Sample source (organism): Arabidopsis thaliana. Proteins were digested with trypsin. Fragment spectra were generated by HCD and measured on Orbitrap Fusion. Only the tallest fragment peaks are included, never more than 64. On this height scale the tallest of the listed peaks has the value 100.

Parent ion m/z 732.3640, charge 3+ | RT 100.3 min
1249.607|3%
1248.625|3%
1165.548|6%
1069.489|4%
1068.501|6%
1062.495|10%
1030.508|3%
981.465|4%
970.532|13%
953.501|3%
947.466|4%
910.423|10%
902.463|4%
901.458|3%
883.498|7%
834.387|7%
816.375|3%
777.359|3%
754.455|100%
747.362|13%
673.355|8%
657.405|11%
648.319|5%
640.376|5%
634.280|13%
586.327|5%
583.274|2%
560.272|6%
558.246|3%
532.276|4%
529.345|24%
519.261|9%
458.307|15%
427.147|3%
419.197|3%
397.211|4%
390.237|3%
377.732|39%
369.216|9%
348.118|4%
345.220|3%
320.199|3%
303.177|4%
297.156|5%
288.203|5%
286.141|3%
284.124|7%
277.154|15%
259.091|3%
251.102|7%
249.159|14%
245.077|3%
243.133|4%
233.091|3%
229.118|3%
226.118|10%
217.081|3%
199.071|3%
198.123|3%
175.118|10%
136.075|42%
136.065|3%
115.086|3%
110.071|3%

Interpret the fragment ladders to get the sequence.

The precursor ion (m/z 732.3640, charge 3+) has a neutral mass of 2194.070 Da.

From the C-terminus, the y series, with water plus one proton (19.018) as its origin:
y1 175.118: +156.100 = R
y2 288.203: +113.085 = L/I
y4 458.307: +170.104 = maybe A + V, or G + L/I; order not shown
y5 529.345: +71.038 = A
y6 657.405: +128.060 = Q
y7 754.455: +97.050 = P
y8 883.498: +129.043 = E
y9 970.532: +87.034 = S
y11 1248.625: +278.093 = maybe D + Y, or F + M, or M + M(+15.99); order not shown
From the final y ion to the full peptide (MH+): 946.45 = residues left unassigned

The b series goes from the N-terminus, and its starting value is a proton (1.007):
b2 277.154: +276.147 = maybe L/I + Y; order not shown
b3 390.237: +113.083 = L/I
b5 648.319: +258.082 = a mass that would fit E + E
b6 777.359: +129.040 = E
b7 834.387: +57.028 = G
b8 947.466: +113.079 = L/I
b9 1062.495: +115.029 = D

Joining the ladders at b 1062.495 and y 970.532: 163.06 = Y

From these steps alone: (276.147 Da)L(258.082 Da)EGLDYSEPQA(170.104 Da)LR. Mass does not tell L from I, so L stands for either.

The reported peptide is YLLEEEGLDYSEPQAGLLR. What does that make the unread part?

276.147 Da is YL, whose residues add up to 276.147.
258.082 Da is EE, whose residues add up to 258.085.
170.104 Da is GL, whose residues add up to 170.106.
Whole peptide: calculated 2194.079 Da, measured 2194.070.

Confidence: secure
Annotated peaks: y1 (175.118) | y2 (288.203) | y4 (458.307) | y5 (529.345) | y6 (657.405) | y7 (754.455) | y7++ (377.732) | y8 (883.498) | y9 (970.532) | y11 (1248.625) | b2 (277.154) | b3 (390.237) | b5 (648.319) | b6 (777.359) | b7 (834.387) | b8 (947.466) | b9 (1062.495) | y6-NH3 (640.376) | y7-NH3++ (369.216) | y9-NH3 (953.501) | b7-H2O (816.375) | a2 (249.159) | int(PQ-CO) (198.123) | int(SE-H2O) (199.071) | int(SE) (217.081) | int(PQ) (226.118) | int(LD) (229.118) | int(YS-H2O) (233.091) | int(LE) (243.133) | int(YS) (251.102) | int(EE) (259.091) | int(GLD) (286.141) | int(PQA) (297.156) | Imm-Y (136.075)